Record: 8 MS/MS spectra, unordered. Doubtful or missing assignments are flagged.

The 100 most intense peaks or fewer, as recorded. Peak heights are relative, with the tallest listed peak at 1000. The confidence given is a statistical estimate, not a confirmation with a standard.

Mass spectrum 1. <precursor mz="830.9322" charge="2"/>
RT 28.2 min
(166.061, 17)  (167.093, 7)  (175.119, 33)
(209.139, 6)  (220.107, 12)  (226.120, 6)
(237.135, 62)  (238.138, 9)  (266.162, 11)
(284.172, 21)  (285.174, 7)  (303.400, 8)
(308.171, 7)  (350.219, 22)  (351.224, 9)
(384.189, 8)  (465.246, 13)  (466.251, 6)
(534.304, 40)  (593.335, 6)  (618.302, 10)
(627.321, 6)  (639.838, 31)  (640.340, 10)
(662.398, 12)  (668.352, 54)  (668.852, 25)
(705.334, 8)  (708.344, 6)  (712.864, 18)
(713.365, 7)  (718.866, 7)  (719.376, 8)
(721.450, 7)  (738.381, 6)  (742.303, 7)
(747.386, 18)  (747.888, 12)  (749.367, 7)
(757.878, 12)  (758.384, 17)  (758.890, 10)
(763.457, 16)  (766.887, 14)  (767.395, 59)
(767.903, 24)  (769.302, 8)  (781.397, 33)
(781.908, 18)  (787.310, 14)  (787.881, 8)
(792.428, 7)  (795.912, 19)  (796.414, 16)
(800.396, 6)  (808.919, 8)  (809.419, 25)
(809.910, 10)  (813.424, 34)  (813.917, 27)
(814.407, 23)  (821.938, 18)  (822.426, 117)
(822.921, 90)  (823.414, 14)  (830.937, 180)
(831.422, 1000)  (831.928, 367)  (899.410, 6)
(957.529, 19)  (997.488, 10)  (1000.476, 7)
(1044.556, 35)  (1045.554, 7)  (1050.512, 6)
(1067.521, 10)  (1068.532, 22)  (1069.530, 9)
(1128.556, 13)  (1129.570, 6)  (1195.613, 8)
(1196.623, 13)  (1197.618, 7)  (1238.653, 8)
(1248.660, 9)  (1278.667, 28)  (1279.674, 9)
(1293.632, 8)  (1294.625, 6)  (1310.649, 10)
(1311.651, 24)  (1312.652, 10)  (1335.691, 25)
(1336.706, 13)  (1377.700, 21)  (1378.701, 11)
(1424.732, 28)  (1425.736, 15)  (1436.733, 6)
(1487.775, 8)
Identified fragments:
  284.172 y2 +HK
  627.321 y5 +N(+0.98)VE
  997.488 y8 +QQN
  1068.532 y9 +A
  1196.623 y10 +K
  1311.651 y11 +D
  1424.732 y12 +L
  712.864 y12^2+
  781.397 y13^2+ +H
  237.135 b2 +VH
  350.219 b3 +L
  465.246 b4 +D
  593.335 b5 +K
  792.428 b7 +AQ
  1248.660 b11
  1377.700 b12 +E
  757.878 b13^2+ +H
  266.162 y2-H2O
  1050.512 y9-H2O
  1293.632 y11-H2O
  749.367 b13-NH3^2+
  209.139 a2
  821.938 parent-H2O^2+
  822.426 parent-NH3^2+
  238.138 b2 isotope
  285.174 y2 isotope
  351.224 b3 isotope
  466.251 b4 isotope
  713.365 y12^2+ isotope
  758.384 b13^2+ isotope
  758.890 b13^2+ 2nd isotope
  822.921 parent-NH3^2+ isotope
  1069.530 y9 isotope
  1197.618 y10 isotope
  1294.625 y11-H2O isotope
  1312.652 y11 isotope
  1378.701 b12 isotope
  1425.736 y12 isotope
Suggested sequence: VHLDKAQQNN(+0.98)VEHK
Chance of being right: 60%
Competing matches: VHLDKAQQN(+0.98)NVEHK (prob. 20%); VHLDKAQ(+0.98)QNNVEHK (prob. 10%)
The peaks do not settle the modification site.

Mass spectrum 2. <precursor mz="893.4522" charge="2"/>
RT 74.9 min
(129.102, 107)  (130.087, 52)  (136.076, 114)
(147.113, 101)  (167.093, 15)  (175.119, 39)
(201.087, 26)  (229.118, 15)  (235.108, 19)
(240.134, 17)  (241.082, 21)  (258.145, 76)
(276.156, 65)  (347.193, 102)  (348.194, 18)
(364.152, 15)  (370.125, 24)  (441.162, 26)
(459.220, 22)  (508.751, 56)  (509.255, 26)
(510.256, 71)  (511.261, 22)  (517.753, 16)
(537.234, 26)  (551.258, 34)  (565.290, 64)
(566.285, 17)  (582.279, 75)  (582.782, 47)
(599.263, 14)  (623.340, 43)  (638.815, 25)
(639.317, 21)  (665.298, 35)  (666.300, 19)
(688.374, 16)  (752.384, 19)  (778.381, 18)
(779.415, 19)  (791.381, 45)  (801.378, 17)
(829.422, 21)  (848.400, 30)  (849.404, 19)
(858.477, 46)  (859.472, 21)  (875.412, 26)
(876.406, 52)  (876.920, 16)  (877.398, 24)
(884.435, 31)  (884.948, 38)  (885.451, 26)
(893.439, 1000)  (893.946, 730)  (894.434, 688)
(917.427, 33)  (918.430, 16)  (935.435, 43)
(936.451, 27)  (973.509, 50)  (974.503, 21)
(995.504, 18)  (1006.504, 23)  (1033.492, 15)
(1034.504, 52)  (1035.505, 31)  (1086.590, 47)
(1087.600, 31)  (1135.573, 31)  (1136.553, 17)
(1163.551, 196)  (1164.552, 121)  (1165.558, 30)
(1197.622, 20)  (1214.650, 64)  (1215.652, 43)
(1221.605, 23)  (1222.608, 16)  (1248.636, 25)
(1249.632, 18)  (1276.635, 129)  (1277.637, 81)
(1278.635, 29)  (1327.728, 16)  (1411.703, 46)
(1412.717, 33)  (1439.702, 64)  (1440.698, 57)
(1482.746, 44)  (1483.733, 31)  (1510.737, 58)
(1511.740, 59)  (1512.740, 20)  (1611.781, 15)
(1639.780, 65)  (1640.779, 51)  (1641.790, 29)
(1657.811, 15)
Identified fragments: no ion series assigned
Suggested sequence: unassigned

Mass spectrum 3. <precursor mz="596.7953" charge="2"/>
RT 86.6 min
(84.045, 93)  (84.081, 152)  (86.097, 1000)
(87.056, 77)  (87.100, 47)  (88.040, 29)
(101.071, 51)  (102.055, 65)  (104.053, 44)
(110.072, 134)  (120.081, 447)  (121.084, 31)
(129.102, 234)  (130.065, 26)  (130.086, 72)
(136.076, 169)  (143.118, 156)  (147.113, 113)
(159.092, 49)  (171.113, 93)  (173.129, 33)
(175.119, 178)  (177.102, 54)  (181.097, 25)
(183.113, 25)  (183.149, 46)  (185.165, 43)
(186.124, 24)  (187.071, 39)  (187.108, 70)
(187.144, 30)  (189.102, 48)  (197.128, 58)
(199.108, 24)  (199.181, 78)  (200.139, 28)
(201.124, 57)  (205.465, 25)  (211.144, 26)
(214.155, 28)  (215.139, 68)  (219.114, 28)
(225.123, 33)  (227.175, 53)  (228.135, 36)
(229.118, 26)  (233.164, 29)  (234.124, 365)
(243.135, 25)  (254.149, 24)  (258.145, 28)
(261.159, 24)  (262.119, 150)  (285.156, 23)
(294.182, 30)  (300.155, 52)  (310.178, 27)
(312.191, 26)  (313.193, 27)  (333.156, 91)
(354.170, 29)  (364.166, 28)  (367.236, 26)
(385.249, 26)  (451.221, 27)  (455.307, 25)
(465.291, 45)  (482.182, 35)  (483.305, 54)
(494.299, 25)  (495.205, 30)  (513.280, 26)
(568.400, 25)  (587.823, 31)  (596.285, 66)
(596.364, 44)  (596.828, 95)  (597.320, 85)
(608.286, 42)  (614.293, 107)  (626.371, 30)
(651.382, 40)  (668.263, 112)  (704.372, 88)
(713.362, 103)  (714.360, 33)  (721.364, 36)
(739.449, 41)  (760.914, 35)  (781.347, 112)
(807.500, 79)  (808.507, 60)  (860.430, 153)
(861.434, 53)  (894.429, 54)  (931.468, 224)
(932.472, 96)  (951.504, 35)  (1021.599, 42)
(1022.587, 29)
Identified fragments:
  175.119 y1 +R
  614.293 y4 +YFE
  713.362 y5 +V
  860.430 y6 +F
  931.468 y7 +A
  262.119 b2 +(+57.02)-GF
  333.156 b3 +A
  596.285 y4-H2O
  87.056 a1
  234.124 a2
  84.045 imm(E-H2O)
  102.055 imm(E)
  120.081 imm(F)
  136.076 imm(Y)
  121.084 imm(F) isotope
  714.360 y5 isotope
  861.434 y6 isotope
  932.472 y7 isotope
Suggested sequence: (+57.02)-GFAFVYFER
Chance of being right: 65%

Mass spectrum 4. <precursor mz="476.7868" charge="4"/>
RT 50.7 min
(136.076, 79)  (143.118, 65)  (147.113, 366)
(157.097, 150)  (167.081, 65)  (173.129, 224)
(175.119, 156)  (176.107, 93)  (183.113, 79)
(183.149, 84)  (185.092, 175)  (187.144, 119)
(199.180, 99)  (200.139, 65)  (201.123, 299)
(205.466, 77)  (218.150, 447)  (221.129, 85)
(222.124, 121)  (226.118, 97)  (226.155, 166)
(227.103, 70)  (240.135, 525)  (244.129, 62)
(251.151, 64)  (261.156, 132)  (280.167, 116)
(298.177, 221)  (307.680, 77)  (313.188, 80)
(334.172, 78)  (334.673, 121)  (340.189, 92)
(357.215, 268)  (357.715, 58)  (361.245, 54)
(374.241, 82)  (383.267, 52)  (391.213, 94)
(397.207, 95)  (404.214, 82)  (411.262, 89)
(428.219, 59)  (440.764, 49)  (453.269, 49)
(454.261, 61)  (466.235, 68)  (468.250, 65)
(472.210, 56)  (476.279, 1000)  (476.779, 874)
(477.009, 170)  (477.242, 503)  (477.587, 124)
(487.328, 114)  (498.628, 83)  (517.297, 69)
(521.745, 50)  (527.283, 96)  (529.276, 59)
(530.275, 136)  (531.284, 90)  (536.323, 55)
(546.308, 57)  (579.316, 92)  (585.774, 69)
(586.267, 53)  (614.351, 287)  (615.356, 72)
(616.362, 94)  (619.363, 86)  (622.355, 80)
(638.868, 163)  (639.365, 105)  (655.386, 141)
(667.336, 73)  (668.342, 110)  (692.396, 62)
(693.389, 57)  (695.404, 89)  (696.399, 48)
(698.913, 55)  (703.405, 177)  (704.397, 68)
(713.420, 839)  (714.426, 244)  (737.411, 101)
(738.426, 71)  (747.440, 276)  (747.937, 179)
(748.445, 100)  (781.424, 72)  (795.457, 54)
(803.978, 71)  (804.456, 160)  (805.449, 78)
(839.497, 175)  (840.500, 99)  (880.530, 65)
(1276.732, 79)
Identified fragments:
  147.113 y1 +K
  218.150 y2 +A
  404.214 y4 +AD
  517.297 y5 +I
  614.351 y6 +P
  307.680 y6^2+
  839.497 y8 +PK
  698.913 y13^2+
  747.440 y14^2+ +P
  498.628 y14^3+
  803.978 y15^2+ +L
  536.323 y15^3+
  185.092 b2 +PS
  298.177 b3 +I
  411.262 b4 +L
  200.139 y2-H2O
  201.123 y2-NH3
  167.081 b2-H2O
  280.167 b3-H2O
  157.097 a2
  383.267 a4
  313.188 int(PSK)
  397.207 int(PIAD)
  527.283 int(PSKDV)
  622.355 int(PKPIAD)
  615.356 y6 isotope
  747.937 y14^2+ isotope
  748.445 y14^2+ 2nd isotope
  840.500 y8 isotope
Suggested sequence: PSILPSKDVKPKPIADAK
Chance of being right: 99%
Molecular formula: C87H150N22O25
Intensity explained: 29%

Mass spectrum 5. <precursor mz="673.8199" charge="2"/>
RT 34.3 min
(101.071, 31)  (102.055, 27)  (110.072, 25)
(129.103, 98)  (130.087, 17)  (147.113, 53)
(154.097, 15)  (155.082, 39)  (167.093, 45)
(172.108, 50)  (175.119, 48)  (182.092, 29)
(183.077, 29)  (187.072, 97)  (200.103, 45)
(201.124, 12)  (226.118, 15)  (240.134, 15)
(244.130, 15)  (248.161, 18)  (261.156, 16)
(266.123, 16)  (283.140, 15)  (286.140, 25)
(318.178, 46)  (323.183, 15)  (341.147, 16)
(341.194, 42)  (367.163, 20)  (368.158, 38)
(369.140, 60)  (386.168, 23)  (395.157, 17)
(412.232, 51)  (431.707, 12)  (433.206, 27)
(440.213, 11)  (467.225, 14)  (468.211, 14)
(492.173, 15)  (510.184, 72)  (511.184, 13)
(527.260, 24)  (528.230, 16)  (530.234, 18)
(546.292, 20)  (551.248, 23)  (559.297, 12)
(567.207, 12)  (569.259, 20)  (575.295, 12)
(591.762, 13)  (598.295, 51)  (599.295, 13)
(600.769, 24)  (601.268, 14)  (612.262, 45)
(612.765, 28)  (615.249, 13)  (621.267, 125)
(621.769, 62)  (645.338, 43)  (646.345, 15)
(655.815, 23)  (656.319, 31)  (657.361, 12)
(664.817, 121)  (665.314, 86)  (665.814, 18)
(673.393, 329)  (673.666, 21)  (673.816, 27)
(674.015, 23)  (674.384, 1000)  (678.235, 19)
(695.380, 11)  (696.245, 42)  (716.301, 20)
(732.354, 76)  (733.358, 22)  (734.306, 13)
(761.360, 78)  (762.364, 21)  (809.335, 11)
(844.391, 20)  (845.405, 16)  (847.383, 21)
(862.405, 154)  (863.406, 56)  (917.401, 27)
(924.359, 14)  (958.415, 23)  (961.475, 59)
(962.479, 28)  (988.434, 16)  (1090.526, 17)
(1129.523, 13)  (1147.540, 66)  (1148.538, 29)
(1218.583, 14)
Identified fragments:
  147.113 y1 +K
  341.194 y2 +H(+57.02)
  412.232 y3 +A
  527.260 y4 +D
  598.295 y5 +A
  761.360 y6 +Y
  862.405 y7 +T
  431.707 y7^2+
  961.475 y8 +V
  1090.526 y9 +E
  1147.540 y10 +G
  1218.583 y11 +A
  200.103 b2 +QA
  386.168 b4 +GE
  600.769 b11^2+
  129.103 y1-H2O
  130.087 y1-NH3
  323.183 y2-H2O
  844.391 y7-H2O
  1129.523 y10-H2O
  182.092 b2-H2O
  183.077 b2-NH3
  368.158 b4-H2O
  369.140 b4-NH3
  467.225 b5-H2O
  468.211 b5-NH3
  569.259 b6-NH3
  917.401 b9-H2O
  988.434 b10-H2O
  591.762 b11-H2O^2+
  101.071 a1
  172.108 a2
  664.817 parent-H2O^2+
  187.072 int(GE)
  201.124 int(VT)
  266.123 int(AH(+57.02))
  286.140 int(GEV)
  102.055 imm(E)
  110.072 imm(H)
  599.295 y5 isotope
  601.268 b11^2+ isotope
  665.314 parent-H2O^2+ isotope
  665.814 parent-H2O^2+ 2nd isotope
  762.364 y6 isotope
  863.406 y7 isotope
  962.479 y8 isotope
  1148.538 y10 isotope
Suggested sequence: QAGEVTYADAH(+57.02)K
Chance of being right: 90%
Molecular formula: C57H87N17O21
Intensity explained: 40%

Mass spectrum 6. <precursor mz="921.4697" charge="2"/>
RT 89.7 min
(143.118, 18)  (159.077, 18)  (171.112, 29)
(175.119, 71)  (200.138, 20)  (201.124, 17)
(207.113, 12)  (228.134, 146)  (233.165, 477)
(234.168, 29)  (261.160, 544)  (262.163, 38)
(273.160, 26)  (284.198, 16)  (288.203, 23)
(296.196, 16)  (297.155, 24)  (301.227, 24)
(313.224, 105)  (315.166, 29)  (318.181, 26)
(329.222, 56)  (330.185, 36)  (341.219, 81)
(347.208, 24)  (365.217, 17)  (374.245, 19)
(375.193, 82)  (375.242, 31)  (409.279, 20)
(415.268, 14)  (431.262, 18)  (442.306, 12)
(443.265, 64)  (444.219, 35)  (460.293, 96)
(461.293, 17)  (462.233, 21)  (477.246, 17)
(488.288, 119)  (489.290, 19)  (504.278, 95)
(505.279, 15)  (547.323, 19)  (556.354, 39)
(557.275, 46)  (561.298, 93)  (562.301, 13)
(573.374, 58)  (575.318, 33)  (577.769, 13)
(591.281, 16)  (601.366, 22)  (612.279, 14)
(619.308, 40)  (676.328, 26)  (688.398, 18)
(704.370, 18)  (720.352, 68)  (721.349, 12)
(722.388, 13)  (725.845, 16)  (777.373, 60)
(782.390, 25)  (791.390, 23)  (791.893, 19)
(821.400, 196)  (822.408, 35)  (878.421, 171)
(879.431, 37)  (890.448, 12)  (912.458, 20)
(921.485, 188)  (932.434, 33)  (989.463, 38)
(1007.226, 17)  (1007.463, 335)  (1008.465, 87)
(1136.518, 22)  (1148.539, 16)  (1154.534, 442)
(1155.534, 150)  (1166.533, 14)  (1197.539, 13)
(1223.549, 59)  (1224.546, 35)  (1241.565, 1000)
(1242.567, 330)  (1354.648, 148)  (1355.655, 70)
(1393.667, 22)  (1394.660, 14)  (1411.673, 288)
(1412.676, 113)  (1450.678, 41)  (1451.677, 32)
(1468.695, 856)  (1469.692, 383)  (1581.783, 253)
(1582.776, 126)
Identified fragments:
  175.119 y1 +R
  288.203 y2 +L
  561.298 y4 +E(+57.02)S
  676.328 y5 +D
  777.373 y6 +T
  878.421 y7 +T
  1007.463 y8 +E
  1154.534 y9 +F
  577.769 y9^2+
  1241.565 y10 +S
  1354.648 y11 +L
  1411.673 y12 +G
  1468.695 y13 +G
  1581.783 y14 +I
  791.390 y14^2+
  261.160 b2 +LF
  374.245 b3 +I
  431.262 b4 +G
  488.288 b5 +G
  601.366 b6 +L
  688.398 b7 +S
  989.463 y8-H2O
  1136.518 y9-H2O
  1223.549 y10-H2O
  612.279 y10-H2O^2+
  1393.667 y12-H2O
  1450.678 y13-H2O
  725.845 y13-H2O^2+
  782.390 y14-H2O^2+
  233.165 a2
  460.293 a5
  573.374 a6
  912.458 parent-H2O^2+
  143.118 int(IG-CO)
  171.112 int(IG)
  201.124 int(LS)
  228.134 int(IGG)
  315.166 int(GGLS)
  318.181 int(FIG)
  341.219 int(IGGL)
  234.168 a2 isotope
  262.163 b2 isotope
  461.293 a5 isotope
  489.290 b5 isotope
  562.301 y4 isotope
  791.893 y14^2+ isotope
  879.431 y7 isotope
  1008.465 y8 isotope
  1155.534 y9 isotope
  1224.546 y10-H2O isotope
  1242.567 y10 isotope
  1355.655 y11 isotope
  1394.660 y12-H2O isotope
  1412.676 y12 isotope
  1451.677 y13-H2O isotope
  1469.692 y13 isotope
  1582.776 y14 isotope
Suggested sequence: LFIGGLSFETTDE(+57.02)SLR
Chance of being right: 30%
Competing matches: LFIGGLSFE(+57.02)TTDESLR (prob. 30%); LFIGGLSFETTD(+57.02)ESLR (prob. 15%)
The peaks do not settle the modification site.

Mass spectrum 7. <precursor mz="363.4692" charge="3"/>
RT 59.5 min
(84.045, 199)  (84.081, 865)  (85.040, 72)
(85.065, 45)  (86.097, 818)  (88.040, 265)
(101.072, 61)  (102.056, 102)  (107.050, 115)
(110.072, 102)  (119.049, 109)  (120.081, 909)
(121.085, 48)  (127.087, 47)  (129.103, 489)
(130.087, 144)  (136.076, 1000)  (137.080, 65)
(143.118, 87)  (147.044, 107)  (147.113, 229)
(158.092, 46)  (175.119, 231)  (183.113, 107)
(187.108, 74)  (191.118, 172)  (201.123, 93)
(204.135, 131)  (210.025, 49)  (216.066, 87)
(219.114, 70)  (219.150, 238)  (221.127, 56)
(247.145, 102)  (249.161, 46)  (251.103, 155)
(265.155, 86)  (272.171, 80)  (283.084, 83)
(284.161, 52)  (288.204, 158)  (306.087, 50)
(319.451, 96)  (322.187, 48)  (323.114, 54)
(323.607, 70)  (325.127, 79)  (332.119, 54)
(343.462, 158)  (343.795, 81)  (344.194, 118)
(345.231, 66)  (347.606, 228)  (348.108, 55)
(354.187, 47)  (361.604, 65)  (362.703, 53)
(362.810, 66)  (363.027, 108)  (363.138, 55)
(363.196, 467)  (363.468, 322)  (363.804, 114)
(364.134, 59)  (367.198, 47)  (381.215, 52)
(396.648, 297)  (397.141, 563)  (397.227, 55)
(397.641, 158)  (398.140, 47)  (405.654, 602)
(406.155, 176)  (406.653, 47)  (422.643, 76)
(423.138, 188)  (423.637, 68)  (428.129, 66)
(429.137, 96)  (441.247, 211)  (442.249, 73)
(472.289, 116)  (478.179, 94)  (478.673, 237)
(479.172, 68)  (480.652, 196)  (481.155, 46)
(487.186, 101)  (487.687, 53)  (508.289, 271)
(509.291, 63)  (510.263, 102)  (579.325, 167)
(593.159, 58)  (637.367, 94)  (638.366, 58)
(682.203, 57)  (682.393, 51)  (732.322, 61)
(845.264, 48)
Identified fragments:
  147.113 y1 +K
  204.135 y2 +G
  367.198 y3 +Y
  332.119 y5^2+ +E(+37.95)E
  405.654 y6^2+ +F
  487.186 y7^2+ +Y
  325.127 y7^3+
  593.159 b4
  129.103 y1-H2O
  130.087 y1-NH3
  187.108 y2-NH3
  323.114 y5-H2O^2+
  323.607 y5-NH3^2+
  396.648 y6-H2O^2+
  397.141 y6-NH3^2+
  478.179 y7-H2O^2+
  478.673 y7-NH3^2+
  88.040 a1
  251.103 a2
  363.468 parent^3+
  84.045 imm(E-H2O)
  84.081 imm(K-NH3)
  102.056 imm(E)
  120.081 imm(F)
  136.076 imm(Y)
  121.085 imm(F) isotope
  137.080 imm(Y) isotope
  363.804 parent^3+ isotope
  364.134 parent^3+ 2nd isotope
  397.641 y6-NH3^2+ isotope
  398.140 y6-NH3^2+ 2nd isotope
  406.155 y6^2+ isotope
  406.653 y6^2+ 2nd isotope
  479.172 y7-NH3^2+ isotope
  487.687 y7^2+ isotope
Suggested sequence: DYFEEYGK and a calcium ion in place of two protons (+37.947 Da), position not fixed by the fragments
Chance of being right: 90%

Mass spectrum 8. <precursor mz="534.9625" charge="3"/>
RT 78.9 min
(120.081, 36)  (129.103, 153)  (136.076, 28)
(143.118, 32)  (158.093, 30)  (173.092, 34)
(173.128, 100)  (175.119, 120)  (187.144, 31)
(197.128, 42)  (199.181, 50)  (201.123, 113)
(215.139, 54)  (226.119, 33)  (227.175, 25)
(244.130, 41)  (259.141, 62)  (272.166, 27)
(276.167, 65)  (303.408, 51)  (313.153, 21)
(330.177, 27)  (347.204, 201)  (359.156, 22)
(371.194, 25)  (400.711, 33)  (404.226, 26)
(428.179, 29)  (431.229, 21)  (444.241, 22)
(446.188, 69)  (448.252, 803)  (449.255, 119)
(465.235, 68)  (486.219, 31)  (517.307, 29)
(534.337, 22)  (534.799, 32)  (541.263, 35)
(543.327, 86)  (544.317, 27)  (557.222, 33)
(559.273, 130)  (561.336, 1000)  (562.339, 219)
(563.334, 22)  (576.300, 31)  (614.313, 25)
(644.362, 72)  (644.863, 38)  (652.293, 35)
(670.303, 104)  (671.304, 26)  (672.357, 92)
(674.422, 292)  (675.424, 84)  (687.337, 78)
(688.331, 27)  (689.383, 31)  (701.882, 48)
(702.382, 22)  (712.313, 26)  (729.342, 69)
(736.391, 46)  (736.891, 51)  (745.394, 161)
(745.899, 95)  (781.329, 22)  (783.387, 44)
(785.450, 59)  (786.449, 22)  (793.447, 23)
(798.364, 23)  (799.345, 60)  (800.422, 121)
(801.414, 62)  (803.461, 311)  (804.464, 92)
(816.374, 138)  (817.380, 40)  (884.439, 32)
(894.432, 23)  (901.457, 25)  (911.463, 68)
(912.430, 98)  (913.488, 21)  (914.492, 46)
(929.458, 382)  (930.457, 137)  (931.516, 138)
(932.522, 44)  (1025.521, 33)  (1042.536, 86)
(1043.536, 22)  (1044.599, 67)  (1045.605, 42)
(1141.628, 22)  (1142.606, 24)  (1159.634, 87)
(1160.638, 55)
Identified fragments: no ion series assigned
Suggested sequence: unknown

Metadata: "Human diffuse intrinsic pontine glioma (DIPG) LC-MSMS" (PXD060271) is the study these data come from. Sample source (organism): Homo sapiens. The study examines how H3.3K27M oncohistones drive CREB5/ID1 expression to sustain stem-like states in diffuse intrinsic pontine glioma (DIPG) cells, and how CREB5 works with the chromatin remodeler BRG1. This dataset is an anti-Flag immunoprecipitation mass spectrometry experiment in DIPG cells, comparing a Flag-tagged bait with an empty vector control. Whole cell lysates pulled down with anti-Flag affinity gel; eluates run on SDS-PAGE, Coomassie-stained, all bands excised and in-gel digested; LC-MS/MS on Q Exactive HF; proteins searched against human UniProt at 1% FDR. Sample details: material: cells; extract: anti-Flag immunoprecipitation. Proteins were cut into peptides with trypsin. These are HCD spectra acquired on Q Exactive HF.